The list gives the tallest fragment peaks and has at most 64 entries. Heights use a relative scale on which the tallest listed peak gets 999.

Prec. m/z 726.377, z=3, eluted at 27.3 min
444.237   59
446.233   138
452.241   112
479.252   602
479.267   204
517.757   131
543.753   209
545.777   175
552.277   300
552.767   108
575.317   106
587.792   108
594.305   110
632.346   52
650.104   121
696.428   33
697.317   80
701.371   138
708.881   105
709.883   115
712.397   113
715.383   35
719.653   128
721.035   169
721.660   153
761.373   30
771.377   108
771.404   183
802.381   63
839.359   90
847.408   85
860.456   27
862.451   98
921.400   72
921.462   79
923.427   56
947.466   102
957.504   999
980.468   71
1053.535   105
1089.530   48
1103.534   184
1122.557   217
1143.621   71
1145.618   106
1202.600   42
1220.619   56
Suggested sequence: LSKDQADYISVPVEGPYKPA (0.90)
Mods: none; Elemental formula: C99H153N23O32; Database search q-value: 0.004; Observed mass: 2176.109 Da; Termini: one end was not made by the enzyme; Order not fixed by the main ion series: L1-D4, Q5-I9, S10-V11, P16-A20
Peak labels:
444.237   59 (b4)
446.233   138 (?)
452.241   112 (?)
479.252   602 (y9^2+)
479.267   204 (?)
517.757   131 (b9^2+)
543.753   209 (?)
545.777   175 (?)
552.277   300 (b10-H2O^2+)
552.767   108 (b10-NH3^2+)
575.317   106 (y5)
587.792   108 (?)
594.305   110 (?)
632.346   52 (y6)
650.104   121 (?)
696.428   33 (?)
697.317   80 (?)
701.371   138 (y13-H2O^2+)
708.881   105 (b13^2+)
709.883   115 (?)
712.397   113 (?)
715.383   35 (?)
719.653   128 (?)
721.035   169 (?)
721.660   153 (?)
761.373   30 (y7)
771.377   108 (?)
771.404   183 (?)
802.381   63 (?)
839.359   90 (?)
847.408   85 (?)
860.456   27 (y8)
862.451   98 (?)
921.400   72 (?)
921.462   79 (?)
923.427   56 (?)
947.466   102 (?)
957.504   999 (y9)
980.468   71 (?)
1053.535   105 (?)
1089.530   48 (?)
1103.534   184 (b10-H2O)
1122.557   217 (?)
1143.621   71 (y11)
1145.618   106 (?)
1202.600   42 (b11-H2O)
1220.619   56 (b11)

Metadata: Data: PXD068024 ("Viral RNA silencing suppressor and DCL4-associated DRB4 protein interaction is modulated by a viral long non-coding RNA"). Biological source: Nicotiana benthamiana. Recorded for this sample: material: leaf; treatment: TurboID-EYFP-p14 (bait); extract: streptavidin enrichment of biotinylated proteins; dose: 200 µM biotin; time: 40 h post-infiltration plus 6 h biotin; method: timsTOF Pro 2, DDA. Digested with trypsin.